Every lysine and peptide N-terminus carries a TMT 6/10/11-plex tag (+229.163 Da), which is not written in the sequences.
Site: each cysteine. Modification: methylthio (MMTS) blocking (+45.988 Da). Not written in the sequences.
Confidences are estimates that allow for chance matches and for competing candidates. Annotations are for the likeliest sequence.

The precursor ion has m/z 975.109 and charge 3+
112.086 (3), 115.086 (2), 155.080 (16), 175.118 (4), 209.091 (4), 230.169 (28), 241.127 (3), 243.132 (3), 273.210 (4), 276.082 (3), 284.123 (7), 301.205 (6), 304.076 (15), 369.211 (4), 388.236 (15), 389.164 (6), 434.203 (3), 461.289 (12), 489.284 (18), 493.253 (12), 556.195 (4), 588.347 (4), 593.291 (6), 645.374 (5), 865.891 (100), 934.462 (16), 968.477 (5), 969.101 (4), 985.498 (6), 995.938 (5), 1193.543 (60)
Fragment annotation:
y1	175.118
y8	985.498
y8^2	493.253
y10^2	593.291
y15^2	865.891
b1	301.205
b2	388.236
b3	489.284
b4	588.347
b5	645.374
b8	934.462
b11	1193.543
y8-17	968.477
a1	273.210
a3	461.289
precursor-18^3	969.101
int(PG)	155.080
int(LE)	243.132
int(EPG)	284.123
int(PGC)	304.076
immonium R-17	112.086
tag ion	230.169
Match: ASTVGSSDSGDPGCLEAEPGELERER (0.90)
Molecular formula: C114[13C]4H192N33[15N]O48S2
Observed mass: 2922.305 Da

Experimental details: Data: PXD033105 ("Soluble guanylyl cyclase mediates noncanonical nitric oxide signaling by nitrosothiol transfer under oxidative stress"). Species listed for the study: Mus musculus and Rattus norvegicus. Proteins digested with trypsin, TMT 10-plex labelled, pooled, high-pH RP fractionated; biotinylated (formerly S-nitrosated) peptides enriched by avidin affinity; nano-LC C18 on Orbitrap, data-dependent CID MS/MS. The protease here was trypsin. Mass spectrometer: Q Exactive HF.